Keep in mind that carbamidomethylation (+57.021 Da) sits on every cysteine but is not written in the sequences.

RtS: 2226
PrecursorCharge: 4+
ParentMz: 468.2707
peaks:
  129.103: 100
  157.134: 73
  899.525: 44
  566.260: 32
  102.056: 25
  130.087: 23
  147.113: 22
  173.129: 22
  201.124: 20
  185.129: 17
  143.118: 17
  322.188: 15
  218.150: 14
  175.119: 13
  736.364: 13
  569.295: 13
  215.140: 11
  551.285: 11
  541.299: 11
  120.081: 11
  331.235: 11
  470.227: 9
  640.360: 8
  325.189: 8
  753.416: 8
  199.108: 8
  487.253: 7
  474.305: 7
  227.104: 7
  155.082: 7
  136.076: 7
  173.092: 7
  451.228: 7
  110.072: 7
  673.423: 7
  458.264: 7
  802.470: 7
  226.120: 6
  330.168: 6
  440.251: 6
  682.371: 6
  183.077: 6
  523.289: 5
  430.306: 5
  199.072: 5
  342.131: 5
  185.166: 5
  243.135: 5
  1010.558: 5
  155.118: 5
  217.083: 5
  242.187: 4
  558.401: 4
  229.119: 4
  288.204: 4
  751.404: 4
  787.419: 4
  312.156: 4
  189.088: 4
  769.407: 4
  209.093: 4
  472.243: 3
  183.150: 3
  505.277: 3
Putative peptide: ALESLKTVEPEDKVIAK, confident, 99%
Molecular formula: C83H144N20O28
Monoisotopic mass: 1869.0459 Da
Mass error: +4.2 ppm
Explained intensity: 56%
Bond coverage: 9 of 16
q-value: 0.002
Observed mass: 1869.054 Da
Stretches of unproven order: A1-L2, E3-E9
Identified fragments: y1-18 (129.10), a2 (157.13), y8 (899.53), Imm-E (102.06), y1-17 (130.09), y1 (147.11), y2-17 (201.12), b2 (185.13), y2 (218.15), internal-PEDKV (569.30), y3 (331.24), internal-PEDK (470.23), y6 (673.42), internal-ESLK (458.26), y7 (802.47), internal-LES (330.17), y4 (430.31), internal-PED (342.13), y9-18 (1010.56), y5 (558.40), internal-LES-18 (312.16), internal-EDKV (472.24)

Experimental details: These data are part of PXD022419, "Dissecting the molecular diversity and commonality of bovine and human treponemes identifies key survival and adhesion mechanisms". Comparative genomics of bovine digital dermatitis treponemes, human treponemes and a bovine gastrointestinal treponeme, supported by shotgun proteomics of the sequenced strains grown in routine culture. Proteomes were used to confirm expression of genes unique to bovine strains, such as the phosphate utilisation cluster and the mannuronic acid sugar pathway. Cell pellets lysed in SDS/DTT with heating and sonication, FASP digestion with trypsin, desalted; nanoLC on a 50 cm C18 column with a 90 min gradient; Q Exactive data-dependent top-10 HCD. The sample: material: cell pellet. The proteins had been digested by trypsin. Data acquired on Q Exactive.